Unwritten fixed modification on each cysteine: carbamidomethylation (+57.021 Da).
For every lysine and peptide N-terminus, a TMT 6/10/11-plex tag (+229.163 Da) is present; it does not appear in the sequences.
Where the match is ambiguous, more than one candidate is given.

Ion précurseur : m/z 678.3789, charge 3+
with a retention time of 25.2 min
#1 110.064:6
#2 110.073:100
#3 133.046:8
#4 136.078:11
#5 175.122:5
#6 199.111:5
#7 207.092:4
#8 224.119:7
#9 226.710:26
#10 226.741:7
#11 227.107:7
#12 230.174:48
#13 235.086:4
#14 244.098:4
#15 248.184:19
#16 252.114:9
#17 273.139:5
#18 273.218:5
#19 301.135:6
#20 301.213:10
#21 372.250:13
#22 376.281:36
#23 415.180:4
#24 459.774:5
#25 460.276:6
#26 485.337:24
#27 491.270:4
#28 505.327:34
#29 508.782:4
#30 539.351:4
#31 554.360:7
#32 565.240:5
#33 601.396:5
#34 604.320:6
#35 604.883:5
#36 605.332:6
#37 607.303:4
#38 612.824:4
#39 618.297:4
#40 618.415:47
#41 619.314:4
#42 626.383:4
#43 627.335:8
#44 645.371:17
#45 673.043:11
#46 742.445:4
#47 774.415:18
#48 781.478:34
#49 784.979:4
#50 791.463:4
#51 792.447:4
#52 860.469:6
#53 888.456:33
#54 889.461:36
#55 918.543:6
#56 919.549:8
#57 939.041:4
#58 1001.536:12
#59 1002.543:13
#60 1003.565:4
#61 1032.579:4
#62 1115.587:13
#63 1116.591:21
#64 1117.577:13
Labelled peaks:
376.281 → y1+
505.327 → y2+
618.415 → y3+
781.478 → y4+
918.543 → y5+
459.774 → y5++
1032.579 → y6+
301.213 → b1+
372.250 → b2+
485.337 → b3+
645.371 → b4+
774.415 → b5+
888.456 → b6+
1001.536 → b7+
1115.587 → b8+
273.218 → a1+
860.469 → a6+
224.119 → internal NH-CO
244.098 → internal EN
252.114 → internal NH
273.139 → internal HY-CO
301.135 → internal HY
415.180 → internal NHY
110.073 → imm(H)
133.046 → imm(C(cam))
136.078 → imm(Y)
230.174 → tag ion
460.276 → y5++ M+1
889.461 → b6+ M+1
1002.543 → b7+ M+1
ID: AAICENINHYIEK, probability 0.99
Modifications: only the fixed ones | Formula: C84[13C]8H147N21[15N]2O26S | Bonds covered: 12 of 12 | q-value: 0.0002 | Residues whose order the peaks leave open: none

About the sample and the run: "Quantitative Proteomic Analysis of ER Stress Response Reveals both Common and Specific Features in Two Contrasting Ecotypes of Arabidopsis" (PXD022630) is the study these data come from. Source species: Arabidopsis thaliana. The peptides come from proteins digested with trypsin. Acquisition details: instrument Q Exactive, fragmentation HCD.